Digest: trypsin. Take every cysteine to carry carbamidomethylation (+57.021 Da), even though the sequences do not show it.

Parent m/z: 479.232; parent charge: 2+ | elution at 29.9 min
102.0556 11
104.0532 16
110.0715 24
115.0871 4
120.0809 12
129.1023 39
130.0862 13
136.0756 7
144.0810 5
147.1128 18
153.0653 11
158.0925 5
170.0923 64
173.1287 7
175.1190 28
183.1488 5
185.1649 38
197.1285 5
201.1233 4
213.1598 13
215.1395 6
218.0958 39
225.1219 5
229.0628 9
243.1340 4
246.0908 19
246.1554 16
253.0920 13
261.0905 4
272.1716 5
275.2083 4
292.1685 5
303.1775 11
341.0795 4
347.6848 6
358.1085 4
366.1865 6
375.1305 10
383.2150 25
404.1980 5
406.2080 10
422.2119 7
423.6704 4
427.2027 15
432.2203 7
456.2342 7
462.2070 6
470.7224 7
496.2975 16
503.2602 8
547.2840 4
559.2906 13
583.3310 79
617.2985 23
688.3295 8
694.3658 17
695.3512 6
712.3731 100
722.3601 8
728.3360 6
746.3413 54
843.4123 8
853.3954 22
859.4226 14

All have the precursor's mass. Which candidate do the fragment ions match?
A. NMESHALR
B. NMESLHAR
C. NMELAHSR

B = NMESLHAR. Ion types: b and y; matched: 9 for A, 11 for B and 8 for C.

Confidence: very strong, 99%
Marked peaks: 712.3731 -> y6, 583.3310 -> y5, 218.0958 -> a2, 175.1190 -> y1, 383.2150 -> y3, 110.0715 -> H immonium, 246.0908 -> b2, 694.3658 -> y6-H2O, 104.0532 -> M immonium, 246.1554 -> y2, 496.2975 -> y4, 102.0556 -> E immonium, 375.1305 -> b3, 229.0628 -> b2-NH3, 843.4123 -> y7, 422.2119 -> y7 2+, 470.7224 -> p-NH3 2+, 173.1287 -> SL-CO internal, 347.6848 -> y6-H2O 2+, 366.1865 -> y3-NH3, 695.3512 -> y6-NH3, 158.0925 -> y1-NH3, 292.1685 -> y5 2+, 358.1085 -> b3-NH3, 201.1233 -> SL internal, 261.0905 -> ME internal